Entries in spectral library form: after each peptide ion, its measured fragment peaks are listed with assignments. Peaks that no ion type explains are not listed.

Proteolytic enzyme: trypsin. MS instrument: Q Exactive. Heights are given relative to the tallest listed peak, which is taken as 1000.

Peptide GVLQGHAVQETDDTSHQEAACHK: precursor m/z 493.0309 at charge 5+
129.10|1000 "a2"; 1341.55|985 "y12"; 2287.01|816 "y21-H2O"; 1442.60|453 "y13"; 1111.50|398 "y10";
1226.52|266 "y11"; 1323.54|261 "y12-H2O"; 2305.02|248 "y21"; 157.10|208 "b2"; 2173.93|188 "y20-H2O";
923.41|174 "y8"; 2063.90|164 "y19"; 1010.45|142 "y9"; 266.13|129 "HQ internal"; 786.35|117 "y7";
458.22|116 "y4"; 1424.59|109 "y13-H2O"; 195.09|104 "GH internal"; 658.30|95 "y6"; 1681.69|90 "y15-H2O";
769.33|84 "y7-NH3"; 266.16|84 "y2-H2O"; 241.08|78 "CH internal"; 242.15|76 "LQ internal"; 147.11|72 "y1";
394.18|66 "QGHA internal"; 529.25|66 "y5"; 284.17|66 "y2"; 225.10|60 "SH internal"; 436.23|53 "LQGH internal";
762.42|52 "b8"; 231.06|52 "DD internal"; 841.85|48 "y15-NH3(2+)"; 130.09|46 "y1-NH3"; 258.11|44 "QE internal";
270.18|43 "b3"; 1093.48|42 "y10-H2O"
Conf.: confident